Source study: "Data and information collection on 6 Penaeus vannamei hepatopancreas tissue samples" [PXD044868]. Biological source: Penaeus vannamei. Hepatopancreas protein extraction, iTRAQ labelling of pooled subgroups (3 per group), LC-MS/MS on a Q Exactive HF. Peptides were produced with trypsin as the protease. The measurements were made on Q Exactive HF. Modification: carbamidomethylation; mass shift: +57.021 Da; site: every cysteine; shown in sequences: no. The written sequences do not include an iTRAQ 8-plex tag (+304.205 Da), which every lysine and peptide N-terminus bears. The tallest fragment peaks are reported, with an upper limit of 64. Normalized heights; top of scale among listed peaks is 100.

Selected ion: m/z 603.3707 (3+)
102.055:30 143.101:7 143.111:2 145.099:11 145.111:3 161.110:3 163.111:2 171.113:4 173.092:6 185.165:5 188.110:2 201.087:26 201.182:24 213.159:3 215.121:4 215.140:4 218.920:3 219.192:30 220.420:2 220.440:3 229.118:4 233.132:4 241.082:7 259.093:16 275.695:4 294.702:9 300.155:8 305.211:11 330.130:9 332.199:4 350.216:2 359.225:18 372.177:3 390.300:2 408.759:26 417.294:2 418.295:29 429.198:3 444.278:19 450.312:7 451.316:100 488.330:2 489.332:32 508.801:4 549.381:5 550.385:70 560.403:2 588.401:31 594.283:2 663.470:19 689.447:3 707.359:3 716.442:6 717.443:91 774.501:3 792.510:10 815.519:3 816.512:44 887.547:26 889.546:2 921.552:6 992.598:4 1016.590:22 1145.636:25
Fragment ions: 102.06 -> imm E, 171.11 -> internal-AV, 173.09 -> internal-AE-CO, 185.17 -> internal-LV-CO, 201.09 -> internal-AE, 213.16 -> internal-LV, 229.12 -> internal-VE, 241.08 -> internal-EE-H2O, 259.09 -> internal-EE, 275.70 -> y2 2+, 300.16 -> internal-AVE, 305.21 -> whole tag, 330.13 -> internal-AEE, 372.18 -> internal-EEL, 390.30 -> a1, 418.30 -> b1, 429.20 -> internal-EVAE, 451.32 -> y1, 489.33 -> b2, 550.39 -> y2, 560.40 -> a3, 588.40 -> b3, 663.47 -> y3, 689.45 -> a4, 717.44 -> b4, 774.50 -> y4-H2O, 792.51 -> y4, 816.51 -> b5, 887.55 -> b6, 921.55 -> y5, 992.60 -> y6, 1016.59 -> b7, 1145.64 -> b8
Rank 1: IAVEVAEELVK (confident)
Explained intensity: 75%
Bonds covered: 10 of 10
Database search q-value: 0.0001
From protein: F-ATPase delta subunit (C7M84_009298, H9LFA4)
Residues: 143-153
Cleavage: one end was not made by the enzyme